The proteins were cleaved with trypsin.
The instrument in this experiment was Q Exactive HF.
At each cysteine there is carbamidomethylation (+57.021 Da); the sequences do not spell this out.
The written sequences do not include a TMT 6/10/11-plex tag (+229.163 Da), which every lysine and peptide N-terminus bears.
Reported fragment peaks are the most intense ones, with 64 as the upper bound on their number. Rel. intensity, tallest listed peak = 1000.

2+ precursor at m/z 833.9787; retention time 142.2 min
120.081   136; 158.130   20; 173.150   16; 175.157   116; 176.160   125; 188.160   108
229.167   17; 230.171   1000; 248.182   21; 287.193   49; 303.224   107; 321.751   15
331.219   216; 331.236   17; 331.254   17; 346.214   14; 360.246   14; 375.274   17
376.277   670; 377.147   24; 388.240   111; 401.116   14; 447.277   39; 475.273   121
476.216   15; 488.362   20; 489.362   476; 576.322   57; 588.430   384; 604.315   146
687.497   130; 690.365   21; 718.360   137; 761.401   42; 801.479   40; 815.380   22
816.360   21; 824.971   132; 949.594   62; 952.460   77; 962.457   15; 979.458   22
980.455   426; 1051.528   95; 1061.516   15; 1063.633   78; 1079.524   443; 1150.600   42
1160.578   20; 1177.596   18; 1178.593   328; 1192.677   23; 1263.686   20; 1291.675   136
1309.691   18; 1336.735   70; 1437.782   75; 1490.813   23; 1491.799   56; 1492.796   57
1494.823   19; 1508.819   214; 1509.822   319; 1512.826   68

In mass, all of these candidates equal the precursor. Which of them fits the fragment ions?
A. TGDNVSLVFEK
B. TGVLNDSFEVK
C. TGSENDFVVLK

Selected: C, TGSENDFVVLK. A count of matched b and y ions gives 5 for A, 5 for B and 17 for C.

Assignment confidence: 0.99
Peak labels:
Imm-F: 120.08
whole tag: 230.17
a1: 303.22
b1: 331.22
FVV internal: 346.21
a2: 360.25
y1: 376.28
NDF internal: 377.15
b2: 388.24
a3: 447.28
b3: 475.27
NDFV internal: 476.22
y2: 489.36
a4: 576.32
y3: 588.43
b4: 604.32
y4: 687.50
a5: 690.37
b5: 718.36
b6-H2O: 815.38
b6-NH3: 816.36
precursor-H2O 2+: 824.97
y6: 949.59
a7: 952.46
b7: 980.46
a8: 1051.53
b8-H2O: 1061.52
y7: 1063.63
b8: 1079.52
a9: 1150.60
b9-H2O: 1160.58
b9: 1178.59
y8: 1192.68
a10: 1263.69
b10: 1291.68
y10: 1336.74